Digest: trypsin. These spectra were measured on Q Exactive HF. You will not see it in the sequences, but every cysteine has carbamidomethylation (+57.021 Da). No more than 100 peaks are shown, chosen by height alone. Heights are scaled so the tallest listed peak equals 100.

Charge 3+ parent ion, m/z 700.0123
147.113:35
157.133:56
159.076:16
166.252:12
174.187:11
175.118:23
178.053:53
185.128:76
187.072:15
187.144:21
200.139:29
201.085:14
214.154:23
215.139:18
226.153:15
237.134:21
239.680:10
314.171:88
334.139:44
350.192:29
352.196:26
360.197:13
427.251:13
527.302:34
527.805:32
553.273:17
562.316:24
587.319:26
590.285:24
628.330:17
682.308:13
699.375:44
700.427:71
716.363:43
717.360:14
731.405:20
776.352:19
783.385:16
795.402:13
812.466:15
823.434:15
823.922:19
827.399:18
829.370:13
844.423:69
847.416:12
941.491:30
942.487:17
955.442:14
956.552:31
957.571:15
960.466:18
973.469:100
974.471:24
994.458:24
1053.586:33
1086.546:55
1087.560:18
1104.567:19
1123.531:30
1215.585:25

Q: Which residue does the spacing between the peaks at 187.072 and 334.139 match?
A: Gap 147.067: phenylalanine (F), residue mass 147.068.

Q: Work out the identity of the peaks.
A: 147.113 = y(1); 159.076 = a(2); 187.072 = b(2); 334.139 = b(3); 350.192 = y(6)^2; 562.316 = y(5); 590.285 = b(6); 776.352 = b(8); 783.385 = y(14)^2; 812.466 = y(7); 847.416 = y(15)^2; 941.491 = y(8); 942.487 = y(8)+i; 994.458 = b(10); 1086.546 = y(9)-18; 1104.567 = y(9)

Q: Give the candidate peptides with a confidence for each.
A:
1. DAFAKGDAFAYEIHSEAKK | 0.99

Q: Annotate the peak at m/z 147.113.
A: It is y(1) at m/z 147.113: the last residue (K), charge 1+.

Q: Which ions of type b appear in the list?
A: b2, b3, b6, b8 and b10.

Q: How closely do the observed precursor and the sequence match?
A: The error is -0.8 ppm, given a calculated m/z of 700.0128.

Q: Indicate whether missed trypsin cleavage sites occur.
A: 2 (after K5 and K18).